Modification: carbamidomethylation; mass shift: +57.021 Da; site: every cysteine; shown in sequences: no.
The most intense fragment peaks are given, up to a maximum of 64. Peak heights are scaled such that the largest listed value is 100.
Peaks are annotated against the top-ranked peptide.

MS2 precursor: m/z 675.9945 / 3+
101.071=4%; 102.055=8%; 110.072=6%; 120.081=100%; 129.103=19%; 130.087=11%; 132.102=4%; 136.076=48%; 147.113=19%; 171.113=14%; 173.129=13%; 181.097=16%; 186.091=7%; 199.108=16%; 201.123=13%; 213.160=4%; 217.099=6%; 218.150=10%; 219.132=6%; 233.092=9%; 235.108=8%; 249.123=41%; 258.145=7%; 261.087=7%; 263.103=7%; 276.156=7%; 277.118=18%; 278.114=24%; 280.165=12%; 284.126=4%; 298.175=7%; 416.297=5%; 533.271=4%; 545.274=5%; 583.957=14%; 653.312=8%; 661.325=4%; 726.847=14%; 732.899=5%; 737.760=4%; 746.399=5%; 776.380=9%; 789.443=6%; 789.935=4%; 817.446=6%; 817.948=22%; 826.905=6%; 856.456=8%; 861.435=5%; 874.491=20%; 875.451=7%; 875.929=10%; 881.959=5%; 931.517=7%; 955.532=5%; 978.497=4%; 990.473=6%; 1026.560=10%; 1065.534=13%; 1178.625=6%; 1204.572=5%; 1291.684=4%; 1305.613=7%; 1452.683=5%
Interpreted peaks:
y(1) 147.113
y(2) 218.150
y(6) 746.399
y(7) 861.435
y(8) 990.473
y(9)++ 545.274
y(10) 1204.572
y(11) 1305.613
y(11)++ 653.312
y(12) 1452.683
y(12)++ 726.847
y(13)++ 776.380
y(14)++ 826.905
y(15)+++ 583.957
b(2) 277.118
y(1)-H2O 129.103
y(1)-NH3 130.087
y(2)-NH3 201.123
a(2) 249.123
PT-CO internal 171.113
PT-H2O internal 181.097
PT internal 199.108
PTV-H2O internal 280.165
PTV internal 298.175
immonium E 102.055
immonium H 110.072
immonium F 120.081
Top hit: FEPTVFTDVEDHMFIAK
Confidence in the match: firm
Not ruled out: none close
Modified residues: none; Elemental formula: C94H136N20O28S; Error: +3.1 ppm; Measured neutral mass: 2024.962 Da

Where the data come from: In terms of species, the sample is from Homo sapiens. Recorded for this sample: method: Q Exactive, LC-MS/MS. Fragmentation | HCD.